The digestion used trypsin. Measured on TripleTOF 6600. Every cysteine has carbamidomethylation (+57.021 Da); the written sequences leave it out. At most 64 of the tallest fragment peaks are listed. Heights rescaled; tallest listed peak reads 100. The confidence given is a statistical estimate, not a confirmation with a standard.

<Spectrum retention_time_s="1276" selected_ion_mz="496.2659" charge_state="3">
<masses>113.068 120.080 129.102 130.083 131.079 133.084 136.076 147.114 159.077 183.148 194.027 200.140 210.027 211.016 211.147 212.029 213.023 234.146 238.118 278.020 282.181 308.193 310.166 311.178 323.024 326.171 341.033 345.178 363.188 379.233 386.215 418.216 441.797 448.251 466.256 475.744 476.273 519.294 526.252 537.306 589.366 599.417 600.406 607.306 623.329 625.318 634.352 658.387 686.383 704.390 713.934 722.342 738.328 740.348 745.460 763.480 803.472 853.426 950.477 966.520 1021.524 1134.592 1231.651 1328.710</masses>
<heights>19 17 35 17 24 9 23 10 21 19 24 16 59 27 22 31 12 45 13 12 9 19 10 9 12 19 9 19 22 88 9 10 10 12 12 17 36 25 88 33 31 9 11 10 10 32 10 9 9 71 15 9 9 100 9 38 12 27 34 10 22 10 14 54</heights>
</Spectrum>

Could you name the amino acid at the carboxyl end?
Lysine (K).

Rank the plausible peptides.
GTPPLAPLDVYESK (0.99)

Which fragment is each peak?
y1 at 147.114 | y2 at 234.146 | y3 at 363.188 | y4 at 526.252 | y5 at 625.318 | y6 at 740.348 | y7 at 853.426 | y8 at 950.477 | y8 2+ at 475.744 | y9 at 1021.524 | y10 at 1134.592 | y11 at 1231.651 | y12 at 1328.710 | b2 at 159.077 | b6 at 537.306 | b7 at 634.352 | y1-H2O at 129.102 | y3-H2O at 345.178 | y5-H2O at 607.306 | y6-H2O at 722.342 | y7-H2O 2+ at 418.216 | b3-H2O at 238.118 | b5-H2O at 448.251 | b6-H2O at 519.294 | a2 at 131.079 | internal-PLA at 282.181 | internal-PLD at 326.171 | internal-PPLA at 379.233 | immonium Y at 136.076

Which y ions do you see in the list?
y1, y2, y3, y4, y5, y6, y7, y8, y9, y10, y11 and y12.

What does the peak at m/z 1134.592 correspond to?
The peak at m/z 1134.592 is y10: the last 10 residues (LAPLDVYESK), charge 1+.